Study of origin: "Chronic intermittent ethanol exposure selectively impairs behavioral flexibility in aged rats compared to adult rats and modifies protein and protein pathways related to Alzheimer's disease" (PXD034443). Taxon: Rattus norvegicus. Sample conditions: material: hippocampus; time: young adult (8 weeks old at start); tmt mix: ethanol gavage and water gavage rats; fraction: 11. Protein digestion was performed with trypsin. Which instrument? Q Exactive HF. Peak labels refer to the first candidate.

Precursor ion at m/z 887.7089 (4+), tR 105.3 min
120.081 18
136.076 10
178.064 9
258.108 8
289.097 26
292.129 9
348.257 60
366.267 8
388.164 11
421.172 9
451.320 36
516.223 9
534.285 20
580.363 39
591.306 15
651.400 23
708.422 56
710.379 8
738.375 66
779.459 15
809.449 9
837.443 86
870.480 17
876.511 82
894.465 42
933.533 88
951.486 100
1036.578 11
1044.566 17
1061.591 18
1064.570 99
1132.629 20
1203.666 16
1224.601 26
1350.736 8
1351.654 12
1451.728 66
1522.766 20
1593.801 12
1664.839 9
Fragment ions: {"120.081": "immonium F", "136.076": "immonium Y", "258.108": "internal-QE", "289.097": "internal-C(cam)Q", "292.129": "internal-YQ", "388.164": "internal-C(cam)QV", "421.172": "internal-YQE", "451.320": "y1", "534.285": "b3", "580.363": "y2", "591.306": "b4", "651.400": "y3", "708.422": "y4", "710.379": "a5", "738.375": "b5", "779.459": "y5", "809.449": "a6", "837.443": "b6", "876.511": "y6", "894.465": "b7", "933.533": "y7", "951.486": "b8", "1036.578": "a9", "1044.566": "y8-NH3", "1061.591": "y8", "1064.570": "b9", "1132.629": "y9", "1203.666": "y10", "1224.601": "b10", "1350.736": "y11", "1451.728": "b12", "1522.766": "b13", "1593.801": "b14", "1664.839": "b15"}
Possible identities:
#1 (tmtpro)-GGN(deam)GFVGGLC(cam)QVAAAYQELFAAQGPAGAEK(tmtpro), 0.95
Modified residues: a TMTpro tag on the N-terminus, deamidation on N3, carbamidomethylation on C10 and a TMTpro tag on K30; Molecular formula: C145[13C]14H245N37[15N]4O48S; Share of listed intensity explained: 90%; Bond coverage: 23 of 29; Protein match: Vacuolar protein sorting-associated protein 51 homolog (Vps51, A6HZC7); Organism: Rattus norvegicus; Measured neutral mass: 3546.806 Da